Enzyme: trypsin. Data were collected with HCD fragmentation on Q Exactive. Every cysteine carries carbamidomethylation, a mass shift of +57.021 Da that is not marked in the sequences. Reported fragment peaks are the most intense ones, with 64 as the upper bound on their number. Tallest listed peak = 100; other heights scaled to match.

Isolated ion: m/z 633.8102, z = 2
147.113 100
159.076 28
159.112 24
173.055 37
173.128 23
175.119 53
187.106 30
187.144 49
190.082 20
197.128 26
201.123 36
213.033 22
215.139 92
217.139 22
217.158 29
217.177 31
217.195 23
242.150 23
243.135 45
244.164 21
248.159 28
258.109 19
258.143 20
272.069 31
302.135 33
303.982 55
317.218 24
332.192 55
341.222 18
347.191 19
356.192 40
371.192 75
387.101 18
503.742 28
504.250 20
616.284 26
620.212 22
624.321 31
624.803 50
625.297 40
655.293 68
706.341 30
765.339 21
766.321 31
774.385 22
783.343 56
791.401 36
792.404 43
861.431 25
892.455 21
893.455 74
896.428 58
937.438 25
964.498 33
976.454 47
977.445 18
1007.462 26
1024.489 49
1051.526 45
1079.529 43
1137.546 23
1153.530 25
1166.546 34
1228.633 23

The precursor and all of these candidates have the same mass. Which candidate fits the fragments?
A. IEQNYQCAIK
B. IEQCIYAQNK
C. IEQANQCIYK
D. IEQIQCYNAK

Option D, IEQIQCYNAK. b and y ions that find a matching peak: 6 for A, 6 for B, 6 for C and 9 for D.

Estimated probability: 0.99
What each peak is: y1 at 147.11, a2 at 215.14, b3 at 371.19, y5 at 655.29, y7 at 896.43, y6 at 783.34, y3 at 332.19, parent-18(2+) at 624.80, y8 at 1024.49, b2 at 243.14, parent-17(2+) at 625.30, y2-17 at 201.12, y6-17 at 766.32, y8-17 at 1007.46, y9 at 1153.53